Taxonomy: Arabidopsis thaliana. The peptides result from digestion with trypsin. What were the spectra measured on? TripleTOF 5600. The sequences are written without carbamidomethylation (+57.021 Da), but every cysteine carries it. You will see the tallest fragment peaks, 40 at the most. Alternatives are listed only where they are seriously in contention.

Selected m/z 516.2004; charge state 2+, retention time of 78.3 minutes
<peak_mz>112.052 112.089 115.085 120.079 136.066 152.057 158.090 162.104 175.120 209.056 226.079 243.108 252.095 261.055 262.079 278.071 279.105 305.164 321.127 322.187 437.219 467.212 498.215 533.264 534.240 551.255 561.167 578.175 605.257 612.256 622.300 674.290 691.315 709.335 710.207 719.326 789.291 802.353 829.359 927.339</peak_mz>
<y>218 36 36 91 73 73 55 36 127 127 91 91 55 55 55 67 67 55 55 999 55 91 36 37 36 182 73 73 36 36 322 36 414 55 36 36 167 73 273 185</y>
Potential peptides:
- NQS[+79.9663]ANDFR, 0.99
PTMs: phosphorylation on S3 | Molecular formula: C38H59N14O18P | Theoretical neutral mass: 1030.3869 Da | Bonds covered: 6 of 7 | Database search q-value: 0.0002
Fragment annotation:
175.120  y_1
322.187  y_2
437.219  y_3
551.255  y_4
622.300  y_5
789.291  y_6
243.108  b_2
710.207  b_6
158.090  y_1-NH3
305.164  y_2-NH3
534.240  y_4-NH3
605.257  y_5-NH3
691.315  y_6-H3PO4
226.079  b_2-NH3
467.212  p-H3PO4 2+
120.079  imm F